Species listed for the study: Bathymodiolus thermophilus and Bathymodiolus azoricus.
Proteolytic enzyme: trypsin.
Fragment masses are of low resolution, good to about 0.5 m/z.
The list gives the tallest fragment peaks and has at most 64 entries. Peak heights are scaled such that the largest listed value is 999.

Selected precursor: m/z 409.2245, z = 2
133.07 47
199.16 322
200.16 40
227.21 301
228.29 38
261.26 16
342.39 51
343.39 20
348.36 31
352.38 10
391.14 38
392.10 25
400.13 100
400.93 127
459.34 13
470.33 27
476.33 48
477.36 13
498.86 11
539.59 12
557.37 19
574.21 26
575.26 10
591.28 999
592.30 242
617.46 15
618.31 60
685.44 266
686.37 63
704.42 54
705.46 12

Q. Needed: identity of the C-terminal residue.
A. The residue is asparagine (N).

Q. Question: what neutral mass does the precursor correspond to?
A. First m/z − 1.00728, then × 2: 816.434 Da.

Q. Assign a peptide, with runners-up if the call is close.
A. IIDQSKN [near certain]

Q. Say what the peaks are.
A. y(1) 133.07, a(2) 199.16, b(2) 227.21, y(2) 261.26, b(3) 342.39, y(3) 348.36, precursor-H2O++ 400.13, b(4) 470.33, y(4) 476.33, y(4) isotope 477.36, b(5) 557.37, y(5) 591.28, y(5) isotope 592.30, b(6) 685.44, y(6) 704.42, y(6) isotope 705.46

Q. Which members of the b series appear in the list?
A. b2, b3, b4, b5 and b6.